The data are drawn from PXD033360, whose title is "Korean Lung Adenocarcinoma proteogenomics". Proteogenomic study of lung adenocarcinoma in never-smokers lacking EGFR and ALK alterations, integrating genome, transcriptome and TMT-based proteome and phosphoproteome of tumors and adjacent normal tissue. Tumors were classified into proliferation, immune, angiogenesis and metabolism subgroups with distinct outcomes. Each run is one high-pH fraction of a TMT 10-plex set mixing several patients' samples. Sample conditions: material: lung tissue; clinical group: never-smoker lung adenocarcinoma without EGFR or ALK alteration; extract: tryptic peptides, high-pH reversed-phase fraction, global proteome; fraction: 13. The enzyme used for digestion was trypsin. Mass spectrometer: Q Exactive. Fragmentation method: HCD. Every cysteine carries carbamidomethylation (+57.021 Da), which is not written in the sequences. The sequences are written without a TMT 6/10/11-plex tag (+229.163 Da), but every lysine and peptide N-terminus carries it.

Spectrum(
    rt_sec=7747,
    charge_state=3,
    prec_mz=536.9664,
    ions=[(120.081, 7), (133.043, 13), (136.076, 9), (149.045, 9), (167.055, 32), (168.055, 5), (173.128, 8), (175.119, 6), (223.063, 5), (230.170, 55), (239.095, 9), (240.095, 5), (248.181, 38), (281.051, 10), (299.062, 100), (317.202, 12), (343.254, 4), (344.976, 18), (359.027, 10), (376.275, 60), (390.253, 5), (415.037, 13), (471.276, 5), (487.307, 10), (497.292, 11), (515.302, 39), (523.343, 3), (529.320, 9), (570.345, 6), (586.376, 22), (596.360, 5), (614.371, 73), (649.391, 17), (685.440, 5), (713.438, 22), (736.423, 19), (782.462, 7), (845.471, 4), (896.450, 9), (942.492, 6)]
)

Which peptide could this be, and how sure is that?
SPTVVCSLCK, 99%

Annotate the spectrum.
[(133.04, "Imm-C(cam)"), (230.17, "cleaved tag"), (317.20, "b1"), (376.28, "y1"), (487.31, "a3"), (497.29, "b3-H2O"), (515.30, "b3"), (586.38, "a4"), (596.36, "b4-H2O"), (614.37, "b4"), (649.39, "y3"), (685.44, "a5"), (713.44, "b5"), (736.42, "y4"), (896.45, "y5"), (942.49, "b7-H2O")]

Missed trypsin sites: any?
None were missed.

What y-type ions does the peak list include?
y1, y3, y4 and y5.